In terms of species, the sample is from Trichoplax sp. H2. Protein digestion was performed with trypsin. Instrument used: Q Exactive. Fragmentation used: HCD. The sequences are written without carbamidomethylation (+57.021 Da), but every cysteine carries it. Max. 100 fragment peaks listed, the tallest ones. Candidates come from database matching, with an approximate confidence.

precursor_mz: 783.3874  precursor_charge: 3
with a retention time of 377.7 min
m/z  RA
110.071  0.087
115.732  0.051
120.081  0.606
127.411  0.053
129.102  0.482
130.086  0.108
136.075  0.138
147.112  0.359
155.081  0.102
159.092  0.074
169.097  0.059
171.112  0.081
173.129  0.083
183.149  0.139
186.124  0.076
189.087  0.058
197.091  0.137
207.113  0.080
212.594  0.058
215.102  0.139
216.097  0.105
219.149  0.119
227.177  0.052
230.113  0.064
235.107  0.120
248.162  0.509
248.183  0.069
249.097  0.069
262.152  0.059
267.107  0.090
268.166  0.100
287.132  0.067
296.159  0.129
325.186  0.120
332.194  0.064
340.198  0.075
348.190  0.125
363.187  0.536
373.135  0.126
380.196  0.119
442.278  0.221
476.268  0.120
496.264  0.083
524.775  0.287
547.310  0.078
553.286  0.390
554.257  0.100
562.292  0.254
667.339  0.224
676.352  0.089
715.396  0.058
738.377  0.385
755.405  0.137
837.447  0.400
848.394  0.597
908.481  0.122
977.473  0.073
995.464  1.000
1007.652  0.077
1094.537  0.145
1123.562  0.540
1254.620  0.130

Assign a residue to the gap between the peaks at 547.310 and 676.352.
With a residue mass of 129.043, glutamate (E) matches the gap of 129.042.

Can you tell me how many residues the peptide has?
23 residues in total.

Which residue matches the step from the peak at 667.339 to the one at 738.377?
The spacing comes out at 71.038. That corresponds to alanine (A), residue mass 71.037.

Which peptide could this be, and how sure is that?
STLHDIAVATGGMVFGDEAIDTK
Chance of being right: 0.99
Alternative assignments: none

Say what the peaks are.
110.071 = H immonium, 120.081 = F immonium, 129.102 = y1-H2O, 130.086 = y1-NH3, 147.112 = y1, 171.112 = AV internal, 189.087 = b2, 216.097 = TGG internal, 230.113 = ATG internal, 248.162 = y2, 363.187 = y3, 373.135 = GDEA internal, 476.268 = y4, 496.264 = b10-H2O^2, 524.775 = b11-H2O^2, 547.310 = y5, 553.286 = b12-H2O^2, 554.257 = b5, 562.292 = b12^2, 667.339 = b6, 676.352 = y6, 738.377 = b7, 837.447 = b8, 848.394 = y8, 908.481 = b9, 977.473 = y9-H2O, 995.464 = y9, 1094.537 = y10, 1123.562 = b12, 1254.620 = b13

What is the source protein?
Heat shock protein 60 (TRIADDRAFT_54071, B3RR11, Trichoplax adhaerens), residues 312 to 334.

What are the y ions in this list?
y1, y2, y3, y4, y5, y6, y8, y9 and y10.

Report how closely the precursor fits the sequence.
Calculated m/z 783.3861 implies an error of +1.6 ppm.

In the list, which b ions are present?
b2, b5, b6, b7, b8, b9, b12 and b13.